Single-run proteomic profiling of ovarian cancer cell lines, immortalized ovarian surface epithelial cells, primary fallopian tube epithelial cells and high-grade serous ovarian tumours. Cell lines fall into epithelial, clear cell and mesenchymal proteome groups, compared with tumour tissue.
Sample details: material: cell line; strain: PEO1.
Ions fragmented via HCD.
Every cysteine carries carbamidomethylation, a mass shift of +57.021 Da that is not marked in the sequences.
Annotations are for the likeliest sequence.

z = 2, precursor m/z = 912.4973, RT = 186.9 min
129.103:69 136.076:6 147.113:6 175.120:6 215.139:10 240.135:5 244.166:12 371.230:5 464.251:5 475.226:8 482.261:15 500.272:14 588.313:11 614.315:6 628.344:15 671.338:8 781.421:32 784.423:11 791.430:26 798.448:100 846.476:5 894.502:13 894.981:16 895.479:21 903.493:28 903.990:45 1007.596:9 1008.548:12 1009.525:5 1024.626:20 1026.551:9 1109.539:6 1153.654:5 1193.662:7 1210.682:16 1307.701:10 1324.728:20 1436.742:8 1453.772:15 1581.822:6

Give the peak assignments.
| m/z | ion |
|---|---|
| 215.139 | a2 |
| 371.230 | b3 |
| 475.226 | y4 |
| 482.261 | b4-H2O |
| 500.272 | b4 |
| 588.313 | y5 |
| 614.315 | b5 |
| 671.338 | b6 |
| 781.421 | y7-NH3 |
| 791.430 | y14++ |
| 798.448 | y7 |
| 846.476 | b15++ |
| 894.502 | y8-NH3 |
| 903.493 | precursor-H2O++ |
| 903.990 | precursor-NH3++ |
| 1007.596 | y9-NH3 |
| 1008.548 | b9-H2O |
| 1009.525 | b9-NH3 |
| 1024.626 | y9 |
| 1026.551 | b9 |
| 1153.654 | y10 |
| 1193.662 | y11-NH3 |
| 1210.682 | y11 |
| 1307.701 | y12-NH3 |
| 1324.728 | y12 |
| 1436.742 | y13-NH3 |
| 1453.772 | y13 |

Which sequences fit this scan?
ELKENGELLPILRGEN (confident)

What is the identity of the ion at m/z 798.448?
The peak at m/z 798.448 is assigned to y7, which represents the last 7 residues (PILRGEN), charge 1+.